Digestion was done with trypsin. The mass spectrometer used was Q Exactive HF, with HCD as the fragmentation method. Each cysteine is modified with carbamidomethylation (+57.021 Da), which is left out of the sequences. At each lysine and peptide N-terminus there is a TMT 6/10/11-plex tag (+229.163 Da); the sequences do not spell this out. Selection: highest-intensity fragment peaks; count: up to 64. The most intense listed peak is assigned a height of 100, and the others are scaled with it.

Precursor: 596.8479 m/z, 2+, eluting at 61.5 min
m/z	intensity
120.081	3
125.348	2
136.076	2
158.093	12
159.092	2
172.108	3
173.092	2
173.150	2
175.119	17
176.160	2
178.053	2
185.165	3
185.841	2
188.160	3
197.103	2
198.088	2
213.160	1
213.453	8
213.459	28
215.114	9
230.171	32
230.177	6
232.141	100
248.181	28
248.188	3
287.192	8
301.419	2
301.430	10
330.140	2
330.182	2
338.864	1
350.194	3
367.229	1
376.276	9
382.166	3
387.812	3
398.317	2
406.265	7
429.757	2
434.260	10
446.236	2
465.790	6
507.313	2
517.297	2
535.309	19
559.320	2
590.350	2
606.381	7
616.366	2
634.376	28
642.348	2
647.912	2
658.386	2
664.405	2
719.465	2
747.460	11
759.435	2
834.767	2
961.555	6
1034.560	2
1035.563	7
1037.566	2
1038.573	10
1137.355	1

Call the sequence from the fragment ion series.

With m/z 596.8479 and charge 2+, the precursor has a neutral mass of 1191.681 Da.

The y-ion series, read from the C-terminus, with a start of 19.018 (water plus a proton):
y1 175.119: +156.101 = R
y2 232.141: +57.022 = G
y4 446.236: +214.095 = a gap (could be D + V, in either order)
y5 559.320: +113.084 = L/I
y6 658.386: +99.066 = V
y7 759.435: +101.049 = T
The gap from the last y ion to the whole peptide (MH+) is 433.25, which corresponds to a gap (could be F + G, after taking off the terminal +229.16, in either order)

Beginning at a proton (1.007), read the b ions from the N-terminus:
b1 287.192: +286.185 = G with the terminal +229.16
b2 434.260: +147.068 = F
b3 535.309: +101.049 = T
b4 634.376: +99.067 = V
b5 747.460: +113.084 = L/I
b7 961.555: +214.095 = a gap (could be D + V, in either order)
From the end of the b ladder to the whole peptide (MH+, less water): 213.12 = a gap (could be G + R, or N + V, in either order)

From these steps alone: GFTVL(214.095 Da)GR. I and L are not distinguished.

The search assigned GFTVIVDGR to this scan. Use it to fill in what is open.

VD weighs 214.095, for the gap of 214.095.
The whole peptide comes to 1191.681 Da, against 1191.681 measured.

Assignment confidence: high
Fragment matches:
120.081,F immonium
158.093,y1-NH3
175.119,y1
185.165,VI-CO internal
213.160,VI internal
215.114,y2-NH3
230.171,cleaved tag
232.141,y2
287.192,b1
330.140,y3-NH3
406.265,a2
434.260,b2
446.236,y4
507.313,a3
517.297,b3-H2O
535.309,b3
559.320,y5
606.381,a4
616.366,b4-H2O
634.376,b4
658.386,y6
719.465,a5
747.460,b5
759.435,y7
961.555,b7